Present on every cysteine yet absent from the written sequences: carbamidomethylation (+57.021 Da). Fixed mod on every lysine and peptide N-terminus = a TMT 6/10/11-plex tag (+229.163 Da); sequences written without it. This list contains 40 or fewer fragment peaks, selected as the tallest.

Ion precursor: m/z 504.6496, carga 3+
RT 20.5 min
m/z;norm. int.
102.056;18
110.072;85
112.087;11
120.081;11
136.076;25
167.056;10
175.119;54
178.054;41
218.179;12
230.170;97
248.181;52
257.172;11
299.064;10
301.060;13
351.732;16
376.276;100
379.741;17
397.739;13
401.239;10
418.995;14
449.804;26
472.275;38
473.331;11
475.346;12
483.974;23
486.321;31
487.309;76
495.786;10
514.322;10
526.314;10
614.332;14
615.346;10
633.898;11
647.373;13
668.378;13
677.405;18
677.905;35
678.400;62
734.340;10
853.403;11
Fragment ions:
175.119 y1
449.804 y6^2
614.332 b4
633.898 b8^2
526.314 b6-NH3^2
112.087 R-NH3 immonium
230.170 intact tag
Peptide matches:
* TAPDKPVVAR (probable, 90%)
Mods: only the fixed ones
Formula: C62[13C]8H120N16[15N]2O18
Theoretical neutral mass: 1510.9237 Da
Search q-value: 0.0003
Protein: Zinc finger protein 213 (Zfp213, A0A8I6ADN5)
Location: 297-306
Species: Rattus norvegicus

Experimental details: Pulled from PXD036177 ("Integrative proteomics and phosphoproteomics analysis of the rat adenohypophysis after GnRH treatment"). Species sampled: Rattus norvegicus. The sample: material: adenohypophysis; multiplexed conditions: negative control and GnRH (gonadorelin) treated. The protease here was trypsin. Mass spectrometer Q Exactive HF, fragmentation HCD.